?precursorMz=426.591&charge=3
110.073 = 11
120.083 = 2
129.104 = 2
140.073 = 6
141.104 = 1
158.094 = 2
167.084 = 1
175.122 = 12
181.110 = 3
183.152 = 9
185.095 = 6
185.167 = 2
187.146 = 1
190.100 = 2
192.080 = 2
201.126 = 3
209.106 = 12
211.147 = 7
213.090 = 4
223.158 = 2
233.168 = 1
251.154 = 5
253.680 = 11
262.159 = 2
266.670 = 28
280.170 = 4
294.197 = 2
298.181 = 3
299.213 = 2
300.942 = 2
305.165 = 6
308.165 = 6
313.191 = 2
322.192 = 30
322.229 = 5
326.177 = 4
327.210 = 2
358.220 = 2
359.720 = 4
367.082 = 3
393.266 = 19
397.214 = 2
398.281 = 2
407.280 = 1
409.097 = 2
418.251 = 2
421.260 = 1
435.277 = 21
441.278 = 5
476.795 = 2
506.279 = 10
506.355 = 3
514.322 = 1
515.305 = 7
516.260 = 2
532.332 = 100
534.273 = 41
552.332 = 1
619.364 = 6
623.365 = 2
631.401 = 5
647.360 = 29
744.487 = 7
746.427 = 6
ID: [-18.0106]-ETIAHLVPLFR
Probability: 0.75
Observed mass: 1276.751 Da
Ions assigned: y1 +R at 175.122 | y2 +F at 322.192 | y3 +L at 435.277 | y4 +P at 532.332 | y4++ at 266.670 | y5 +V at 631.401 | y6 +L at 744.487 | y7++ +H at 441.278 | y8++ +A at 476.795 | b2 +[-18.0106]-ET at 213.090 | b3 +I at 326.177 | b4 +A at 397.214 | b5 +H at 534.273 | b6 +L at 647.360 | b7 +V at 746.427 | y1-NH3 at 158.094 | y2-NH3 at 305.165 | y3-NH3 at 418.251 | y4-H2O at 514.322 | y4-NH3 at 515.305 | b3-H2O at 308.165 | b5-H2O at 516.260 | a2 at 185.095 | a3 at 298.181 | a5 at 506.279 | a6 at 619.364 | int. AH-CO at 181.110 | int. PL-CO at 183.152 | int. AH at 209.106 | int. PL at 211.147 | int. HL-CO at 223.158 | int. HL at 251.154 | int. PLF at 358.220 | int. AHLV at 421.260 | Imm-H at 110.073 | Imm-F at 120.083

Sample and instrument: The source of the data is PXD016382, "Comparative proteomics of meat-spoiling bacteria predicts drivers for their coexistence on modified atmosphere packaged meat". Proteolysis: trypsin. Recorded with HCD fragmentation (instrument: Q Exactive HF-X).